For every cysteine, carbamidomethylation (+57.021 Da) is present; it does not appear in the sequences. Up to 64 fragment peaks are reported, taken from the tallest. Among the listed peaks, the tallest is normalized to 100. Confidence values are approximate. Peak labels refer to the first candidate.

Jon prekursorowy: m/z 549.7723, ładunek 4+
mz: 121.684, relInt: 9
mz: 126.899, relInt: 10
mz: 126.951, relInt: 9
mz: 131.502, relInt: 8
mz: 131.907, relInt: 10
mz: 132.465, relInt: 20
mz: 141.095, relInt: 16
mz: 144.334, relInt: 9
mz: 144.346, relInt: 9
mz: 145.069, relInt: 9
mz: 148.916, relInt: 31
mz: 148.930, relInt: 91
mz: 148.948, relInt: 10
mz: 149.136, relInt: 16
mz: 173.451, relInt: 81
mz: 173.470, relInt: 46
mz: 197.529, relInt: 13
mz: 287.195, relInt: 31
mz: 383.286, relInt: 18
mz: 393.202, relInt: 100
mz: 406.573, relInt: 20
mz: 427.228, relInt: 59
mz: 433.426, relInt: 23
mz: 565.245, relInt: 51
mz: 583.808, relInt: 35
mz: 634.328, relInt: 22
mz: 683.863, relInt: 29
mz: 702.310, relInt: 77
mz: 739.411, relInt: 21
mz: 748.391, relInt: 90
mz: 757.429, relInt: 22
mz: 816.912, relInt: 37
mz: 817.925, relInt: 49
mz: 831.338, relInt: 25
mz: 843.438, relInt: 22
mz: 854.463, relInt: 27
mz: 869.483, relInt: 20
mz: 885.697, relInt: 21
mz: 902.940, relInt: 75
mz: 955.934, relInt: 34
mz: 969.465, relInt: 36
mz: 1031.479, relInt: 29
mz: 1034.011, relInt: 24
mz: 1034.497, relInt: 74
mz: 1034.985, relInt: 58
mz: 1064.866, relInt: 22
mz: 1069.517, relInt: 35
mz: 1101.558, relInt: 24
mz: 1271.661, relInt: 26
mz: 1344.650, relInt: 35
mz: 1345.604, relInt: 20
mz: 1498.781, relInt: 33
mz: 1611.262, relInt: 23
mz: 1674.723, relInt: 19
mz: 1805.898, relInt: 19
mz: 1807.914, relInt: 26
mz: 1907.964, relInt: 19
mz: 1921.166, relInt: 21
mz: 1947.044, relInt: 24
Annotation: 287.20: z2 +RK | 739.41: z6 | 427.23: z7^2 +N | 583.81: z10^2 +VVD | 634.33: z11^2 +T | 683.86: z12^2 +V | 748.39: z13^2 +E | 816.91: z14^2 +H | 902.94: z16^2 +DG | 393.20: c3 +LMM | 565.25: c5 +DG | 702.31: c6 +H | 831.34: c7 +E | 1031.48: c9 +VT | 1344.65: c12 +VVD | 955.93: c17^2 | 1034.01: c18^2 +R
Likeliest peptide: LMMDGHEVTVVDNFFTGRK
Confidence in the match: very strong, 99%
Modified residues: none | Molecular formula: C96H150N26O29S2 | Mass error: +4.4 ppm | Protein match: UDP-glucuronic acid decarboxylase 1 (Uxs1, Q91XL3)

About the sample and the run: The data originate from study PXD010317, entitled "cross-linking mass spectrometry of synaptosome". Sample species: Mus musculus. Synaptosomes/microsomes isolated by sucrose-gradient centrifugation, cross-linked with 1 mM DSSO, reduced, alkylated, Lys-C/trypsin digested, SCX fractionated; C18 reversed-phase LC on Orbitrap with CID-MS2-MS3-ETD-MS2 acquisition. Proteins were digested with trypsin. Acquired on LTQ Orbitrap Elite with ETD.